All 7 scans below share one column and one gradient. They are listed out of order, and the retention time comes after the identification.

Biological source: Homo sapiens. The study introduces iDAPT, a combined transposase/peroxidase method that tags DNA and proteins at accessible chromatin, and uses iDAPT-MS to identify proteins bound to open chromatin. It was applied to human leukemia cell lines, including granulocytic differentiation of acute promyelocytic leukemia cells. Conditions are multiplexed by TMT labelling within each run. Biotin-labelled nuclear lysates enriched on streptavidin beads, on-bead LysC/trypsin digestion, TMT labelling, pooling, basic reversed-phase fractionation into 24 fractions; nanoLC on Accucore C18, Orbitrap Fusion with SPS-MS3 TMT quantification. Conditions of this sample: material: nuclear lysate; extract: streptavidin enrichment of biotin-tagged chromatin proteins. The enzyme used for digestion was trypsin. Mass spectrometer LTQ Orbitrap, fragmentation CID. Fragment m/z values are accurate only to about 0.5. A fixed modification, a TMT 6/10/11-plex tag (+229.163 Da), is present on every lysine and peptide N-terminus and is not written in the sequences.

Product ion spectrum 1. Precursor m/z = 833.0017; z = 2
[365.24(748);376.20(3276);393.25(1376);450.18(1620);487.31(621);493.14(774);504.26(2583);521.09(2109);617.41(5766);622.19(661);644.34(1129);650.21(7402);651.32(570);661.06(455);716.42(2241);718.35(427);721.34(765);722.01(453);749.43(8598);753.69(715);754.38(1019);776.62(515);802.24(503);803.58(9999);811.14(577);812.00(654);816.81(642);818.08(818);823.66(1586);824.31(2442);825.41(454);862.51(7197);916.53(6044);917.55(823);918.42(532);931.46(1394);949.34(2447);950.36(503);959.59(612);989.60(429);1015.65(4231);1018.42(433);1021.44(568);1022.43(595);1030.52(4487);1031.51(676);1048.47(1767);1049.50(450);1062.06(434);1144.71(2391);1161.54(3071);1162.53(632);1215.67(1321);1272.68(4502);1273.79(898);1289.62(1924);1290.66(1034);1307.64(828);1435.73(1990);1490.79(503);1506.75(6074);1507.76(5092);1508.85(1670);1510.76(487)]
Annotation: 376.20 y1 +K, 504.26 y2 +Q, 617.41 y3 +L, 716.42 y4 +V, 803.58 y5 +S, 916.53 y6 +I, 1015.65 y7 +V, 1144.71 y8 +E, 1215.67 y9 +A, 1272.68 y10 +G, 393.25 b1 +Y, 450.18 b2 +G, 521.09 b3 +A, 650.21 b4 +E, 749.43 b5 +V, 862.51 b6 +I, 949.34 b7 +S, 1048.47 b8 +V, 1161.54 b9 +L, 1289.62 b10 +Q, 487.31 y2-17, 931.46 b7-18, 1030.52 b8-18, 365.24 a1, 493.14 a3, 622.19 a4, 721.34 a5, 651.32 b4+i, 917.55 y6+i, 950.36 b7+i, 1031.51 b8-18+i, 1049.50 b8+i, 1162.53 b9+i, 1273.79 y10+i, 1290.66 b10+i
Sequences that fit:
#1 YGAEVISVLQK, near certain, 99%
RT (min): 64.5

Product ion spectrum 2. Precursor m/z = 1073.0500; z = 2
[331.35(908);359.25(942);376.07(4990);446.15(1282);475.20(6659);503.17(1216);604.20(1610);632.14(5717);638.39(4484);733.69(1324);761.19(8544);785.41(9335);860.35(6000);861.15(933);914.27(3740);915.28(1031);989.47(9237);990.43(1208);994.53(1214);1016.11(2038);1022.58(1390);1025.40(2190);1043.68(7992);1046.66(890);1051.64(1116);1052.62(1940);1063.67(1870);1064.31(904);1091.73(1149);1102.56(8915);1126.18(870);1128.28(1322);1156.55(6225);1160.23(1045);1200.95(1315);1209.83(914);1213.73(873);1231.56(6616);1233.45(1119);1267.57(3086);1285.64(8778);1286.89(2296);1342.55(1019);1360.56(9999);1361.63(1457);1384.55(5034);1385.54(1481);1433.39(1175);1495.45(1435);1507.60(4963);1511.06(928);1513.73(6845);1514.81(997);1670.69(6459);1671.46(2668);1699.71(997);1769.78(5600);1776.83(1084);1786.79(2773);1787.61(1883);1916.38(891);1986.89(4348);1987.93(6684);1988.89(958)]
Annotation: 376.07 y1 +K, 638.39 y3 +YV, 785.41 y4 +F, 914.27 y5 +E, 1043.68 y6 +E, 1156.55 y7 +I, 1285.64 y8 +E, 1384.55 y9 +V, 1513.73 y10 +E, 1699.71 y12 +GE, 1786.79 y13 +S, 446.15 b2 +ES, 503.17 b3 +G, 632.14 b4 +E, 761.19 b5 +E, 860.35 b6 +V, 989.47 b7 +E, 1102.56 b8 +I, 1231.56 b9 +E, 1360.56 b10 +E, 1507.60 b11 +F, 1670.69 b12 +Y, 1769.78 b13 +V, 1025.40 y6-18, 1342.55 b10-18, 604.20 a4, 359.25 b1 or y1-17, 475.20 a3 or y2, 1064.31 prec-18^2, 861.15 b6+i, 915.28 y5+i, 990.43 b7+i, 1361.63 b10+i, 1385.54 y9+i, 1514.81 y10+i, 1787.61 y13+i
Sequences that fit:
#1 ESGEEVEIEEFYVK, near certain, 99%
RT (min): 61.2

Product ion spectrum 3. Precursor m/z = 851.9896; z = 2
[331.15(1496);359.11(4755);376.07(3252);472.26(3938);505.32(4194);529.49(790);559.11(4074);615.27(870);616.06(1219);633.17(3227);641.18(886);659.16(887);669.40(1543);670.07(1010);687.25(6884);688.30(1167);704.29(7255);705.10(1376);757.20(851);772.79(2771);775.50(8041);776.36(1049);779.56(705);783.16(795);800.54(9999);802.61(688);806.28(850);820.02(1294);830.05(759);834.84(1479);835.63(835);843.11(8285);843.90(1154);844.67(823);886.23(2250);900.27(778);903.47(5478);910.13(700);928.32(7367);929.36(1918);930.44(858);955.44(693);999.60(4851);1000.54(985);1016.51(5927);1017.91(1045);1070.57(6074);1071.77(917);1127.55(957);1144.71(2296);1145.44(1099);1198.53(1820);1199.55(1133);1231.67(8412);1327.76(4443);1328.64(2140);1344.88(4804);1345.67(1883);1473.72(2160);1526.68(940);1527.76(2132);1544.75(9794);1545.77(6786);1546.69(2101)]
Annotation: 376.07 y1 +K, 505.32 y2 +E, 633.17 y3 +Q, 704.29 y4 +A, 775.50 y5 +A, 903.47 y6 +Q, 1016.51 y7 +L, 1144.71 y8 +Q, 1231.67 y9 +S, 1344.88 y10 +L, 359.11 b1 +E, 472.26 b2 +L, 559.11 b3 +S, 687.25 b4 +Q, 800.54 b5 +L, 928.32 b6 +Q, 999.60 b7 +A, 1070.57 b8 +A, 1198.53 b9 +Q, 1327.76 b10 +E, 615.27 y3-18, 1127.55 y8-17, 669.40 b4-18, 331.15 a1, 843.11 prec-18^2, 688.30 b4+i, 705.10 y4+i, 776.36 y5+i, 929.36 b6+i, 1000.54 b7+i, 1199.55 b9+i, 1328.64 b10+i
Sequences that fit:
#1 ELSQLQAAQEK, near certain, 99%
RT (min): 26.0

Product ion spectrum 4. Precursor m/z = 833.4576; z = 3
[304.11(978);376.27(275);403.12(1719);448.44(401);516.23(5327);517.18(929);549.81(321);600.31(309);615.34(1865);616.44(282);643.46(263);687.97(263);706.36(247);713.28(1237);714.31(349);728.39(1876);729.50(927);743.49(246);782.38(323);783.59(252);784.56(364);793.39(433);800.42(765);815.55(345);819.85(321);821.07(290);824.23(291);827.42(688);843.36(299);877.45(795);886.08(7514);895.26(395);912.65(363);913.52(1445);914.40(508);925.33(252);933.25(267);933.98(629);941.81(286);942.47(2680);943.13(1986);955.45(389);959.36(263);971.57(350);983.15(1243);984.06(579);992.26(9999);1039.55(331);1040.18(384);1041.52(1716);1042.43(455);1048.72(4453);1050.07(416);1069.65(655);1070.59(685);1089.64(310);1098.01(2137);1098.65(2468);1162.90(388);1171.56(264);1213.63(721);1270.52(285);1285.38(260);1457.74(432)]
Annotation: 304.11 y2 +ER, 403.12 y3 +V, 516.23 y4 +L, 615.34 y5 +V, 728.39 y6 +L, 955.45 y8 +QV, 643.46 y11^2 +SEN, 1457.74 y13 +GD, 793.39 y14^2 +Q, 600.31 b3 +LQE, 713.28 b4 +L, 800.42 b5 +S, 913.52 b6 +I, 1041.52 b7 +Q, 1098.65 b8 +G, 1213.63 b9 +D, 886.08 b14^2, 942.47 b15^2 +L, 992.26 b16^2 +V, 1048.72 b17^2 +L, 1098.01 b18^2 +V, 782.38 b5-18, 706.36 b11-18^2, 983.15 b16-18^2, 1039.55 b17-18^2, 517.18 y4+i, 616.44 y5+i, 714.31 b4+i, 914.40 b6+i, 1042.43 b7+i
Sequences that fit:
#1 LQELSIQGDSENQVLVLVER, near certain, 99%
RT (min): 77.5

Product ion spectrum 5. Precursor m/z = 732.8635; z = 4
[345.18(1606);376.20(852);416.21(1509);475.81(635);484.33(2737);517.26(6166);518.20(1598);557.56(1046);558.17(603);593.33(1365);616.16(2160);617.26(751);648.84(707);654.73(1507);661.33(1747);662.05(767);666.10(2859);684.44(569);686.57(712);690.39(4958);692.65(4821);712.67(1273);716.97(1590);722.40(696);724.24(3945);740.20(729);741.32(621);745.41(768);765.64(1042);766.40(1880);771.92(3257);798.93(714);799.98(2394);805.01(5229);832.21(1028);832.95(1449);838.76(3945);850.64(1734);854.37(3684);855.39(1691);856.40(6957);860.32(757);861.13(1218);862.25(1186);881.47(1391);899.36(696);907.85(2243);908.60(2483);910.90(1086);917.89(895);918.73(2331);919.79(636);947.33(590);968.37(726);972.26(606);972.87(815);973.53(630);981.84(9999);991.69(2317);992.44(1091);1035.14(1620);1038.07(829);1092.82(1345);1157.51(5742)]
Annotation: 345.18 y3 +GLR, 416.21 y4 +A, 517.26 y5 +T, 616.16 y6 +V, 745.41 y7 +E, 860.32 y8 +D, 947.33 y9 +S, 799.98 y15^2, 850.64 y16^2 +T, 907.85 y17^2 +D, 981.84 y18^2 +M(+15.99), 1038.07 y19^2 +I, 692.65 y19^3, 593.33 b3 +SYL, 740.20 b4 +F, 854.37 b5 +N, 861.13 b13^2, 917.89 b14^2 +N, 991.69 b15^2 +F, 1035.14 b16^2 +S, 1092.82 b17^2 +D, 1157.51 b18^2 +E, 722.40 b4-18, 654.73 y12^2 or y18^3, 518.20 y5+i, 617.26 y6+i, 855.39 b5+i
Sequences that fit:
#1 SYLFNIM(+15.99)DTPGHVNFSDEVTAGLR, near certain, 99%
RT (min): 74.3

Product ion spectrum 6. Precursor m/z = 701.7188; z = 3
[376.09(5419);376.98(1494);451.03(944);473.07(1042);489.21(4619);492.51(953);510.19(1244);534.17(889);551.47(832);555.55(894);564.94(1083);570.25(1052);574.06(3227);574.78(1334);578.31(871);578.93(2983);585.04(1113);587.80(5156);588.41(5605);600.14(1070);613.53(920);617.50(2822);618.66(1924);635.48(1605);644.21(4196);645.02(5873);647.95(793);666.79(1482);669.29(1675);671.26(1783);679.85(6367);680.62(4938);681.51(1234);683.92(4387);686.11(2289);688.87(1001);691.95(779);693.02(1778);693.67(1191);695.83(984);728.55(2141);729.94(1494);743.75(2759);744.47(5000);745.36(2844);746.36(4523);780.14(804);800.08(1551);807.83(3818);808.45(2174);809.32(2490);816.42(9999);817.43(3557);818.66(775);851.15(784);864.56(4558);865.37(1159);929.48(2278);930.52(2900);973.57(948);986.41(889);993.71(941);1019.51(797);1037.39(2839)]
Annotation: 376.09 y1 +K, 489.21 y2 +L, 745.36 y4 +QQ, 816.42 y5 +A, 929.48 y6 +L, 473.07 b2 +QD, 574.06 b3 +T, 1037.39 b8, 587.80 b9^2 +H, 644.21 b10^2 +L, 679.85 b11^2 +A, 743.75 b12^2 +Q, 807.83 b13^2 +Q, 864.56 b14^2 +L, 1019.51 b8-18, 695.83 prec-18^3, 376.98 y1+i, 817.43 y5+i
Sequences that fit:
#1 QDTSSSTTHLAQQLK, near certain, 99%
RT (min): 18.6

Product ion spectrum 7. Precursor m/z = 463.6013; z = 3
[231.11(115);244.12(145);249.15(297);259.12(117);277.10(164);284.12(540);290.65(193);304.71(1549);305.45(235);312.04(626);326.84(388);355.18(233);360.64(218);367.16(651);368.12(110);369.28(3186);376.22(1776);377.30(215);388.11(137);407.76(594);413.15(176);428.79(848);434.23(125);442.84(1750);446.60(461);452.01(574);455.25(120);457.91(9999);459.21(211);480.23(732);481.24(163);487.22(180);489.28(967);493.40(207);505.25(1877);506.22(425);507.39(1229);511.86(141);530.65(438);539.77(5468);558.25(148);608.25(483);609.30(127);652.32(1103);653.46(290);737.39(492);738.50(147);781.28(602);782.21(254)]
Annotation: 376.22 y1 +K, 505.25 y2 +E, 652.32 y3 +F, 781.28 y4 +E, 367.16 b1 +H, 480.23 b2 +I, 608.25 b3 +Q, 304.71 b3^2, 737.39 b4 +E, 369.28 b4^2, 442.84 b5^2 +F, 507.39 b6^2 +E, 457.91 prec-18^3, 368.12 b1+i, 377.30 y1+i, 481.24 b2+i, 506.22 y2+i, 609.30 b3+i, 653.46 y3+i, 738.50 b4+i, 782.21 y4+i
Sequences that fit:
#1 HIQEFEK, near certain, 99%
RT (min): 14.6